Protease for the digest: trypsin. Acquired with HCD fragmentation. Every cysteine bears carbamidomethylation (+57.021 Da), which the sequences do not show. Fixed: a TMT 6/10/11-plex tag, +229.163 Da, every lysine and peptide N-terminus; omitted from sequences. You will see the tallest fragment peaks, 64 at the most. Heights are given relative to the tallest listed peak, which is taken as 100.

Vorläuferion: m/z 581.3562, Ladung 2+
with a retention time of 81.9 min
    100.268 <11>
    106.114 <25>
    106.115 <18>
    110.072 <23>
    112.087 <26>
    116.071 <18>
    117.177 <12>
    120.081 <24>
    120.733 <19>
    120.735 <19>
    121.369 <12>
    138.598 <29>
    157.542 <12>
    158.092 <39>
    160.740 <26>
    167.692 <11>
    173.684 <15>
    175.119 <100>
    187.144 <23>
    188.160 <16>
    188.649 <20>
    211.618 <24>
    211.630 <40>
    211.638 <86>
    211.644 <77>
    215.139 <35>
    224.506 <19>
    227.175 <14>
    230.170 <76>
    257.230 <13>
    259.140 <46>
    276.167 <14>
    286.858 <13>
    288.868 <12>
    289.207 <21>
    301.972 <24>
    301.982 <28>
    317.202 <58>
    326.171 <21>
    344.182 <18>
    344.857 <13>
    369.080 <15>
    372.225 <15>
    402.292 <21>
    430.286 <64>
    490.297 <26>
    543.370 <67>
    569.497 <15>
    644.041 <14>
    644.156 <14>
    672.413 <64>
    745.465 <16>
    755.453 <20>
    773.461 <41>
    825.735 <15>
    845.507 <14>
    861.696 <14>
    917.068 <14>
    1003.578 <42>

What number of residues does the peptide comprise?
Length: 8 residues.

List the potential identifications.
SLLETLTR [99%]

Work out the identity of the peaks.
175.119 -> y1, 276.167 -> y2, 490.297 -> y4, 845.507 -> y7, 317.202 -> b1, 430.286 -> b2, 543.370 -> b3, 672.413 -> b4, 773.461 -> b5, 158.092 -> y1-17, 259.140 -> y2-17, 372.225 -> y3-17, 755.453 -> b5-18, 289.207 -> a1, 402.292 -> a2, 745.465 -> a5, 326.171 -> LET-18 internal, 344.182 -> LET internal, 112.087 -> R-17 immonium, 230.170 -> cleaved tag

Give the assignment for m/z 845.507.
m/z 845.507: y7, the last 7 residues (LLETLTR), charge 1+.

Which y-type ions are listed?
y1, y2, y4 and y7.